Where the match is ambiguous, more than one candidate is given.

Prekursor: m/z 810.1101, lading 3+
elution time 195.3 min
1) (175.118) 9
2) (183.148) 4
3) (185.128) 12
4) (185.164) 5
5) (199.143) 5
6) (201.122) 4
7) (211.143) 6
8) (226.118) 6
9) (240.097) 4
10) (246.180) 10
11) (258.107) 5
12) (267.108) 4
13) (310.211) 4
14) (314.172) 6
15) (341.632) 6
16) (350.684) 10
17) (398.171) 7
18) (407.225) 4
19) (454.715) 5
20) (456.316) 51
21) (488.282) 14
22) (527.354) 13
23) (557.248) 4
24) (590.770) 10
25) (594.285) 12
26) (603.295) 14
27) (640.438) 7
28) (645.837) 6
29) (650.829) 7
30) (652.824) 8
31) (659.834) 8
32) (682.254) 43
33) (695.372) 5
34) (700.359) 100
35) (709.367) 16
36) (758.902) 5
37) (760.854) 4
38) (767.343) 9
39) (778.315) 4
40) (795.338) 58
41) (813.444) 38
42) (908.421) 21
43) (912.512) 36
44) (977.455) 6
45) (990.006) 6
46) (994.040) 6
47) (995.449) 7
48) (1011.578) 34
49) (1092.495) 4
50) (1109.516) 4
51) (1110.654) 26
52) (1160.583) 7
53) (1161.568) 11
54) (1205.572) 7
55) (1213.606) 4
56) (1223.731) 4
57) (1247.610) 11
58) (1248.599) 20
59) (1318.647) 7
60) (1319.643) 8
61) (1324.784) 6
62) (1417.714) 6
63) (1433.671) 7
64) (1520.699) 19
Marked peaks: y1 (175.118), y4 (488.282), y6 (700.359), y6++ (350.684), y7 (813.444), y7++ (407.225), y8 (912.512), y9 (1011.578), y10 (1110.654), y11 (1223.731), y12 (1324.784), y18++ (994.040), b2 (185.128), b3 (314.172), b11 (1205.572), b11++ (603.295), b12++ (659.834), b13++ (709.367), b14++ (758.902), b11-H2O++ (594.285), b12-H2O++ (650.829), internal LP-CO (183.148), internal VV (199.143), internal LP (211.143), internal EQ-H2O (240.097), internal EQ (258.107), internal VLP (310.211)
Best hit: LAEQDAYAGK[+57.0215]TIVVVLPDLAER - 0.65

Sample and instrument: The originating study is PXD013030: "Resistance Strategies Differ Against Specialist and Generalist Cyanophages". Sample conditions: organism: Synechococcus; treatment: cyanophage infection. Proteins were subjected to digestion with trypsin. Instrument = Q Exactive; fragmentation = HCD.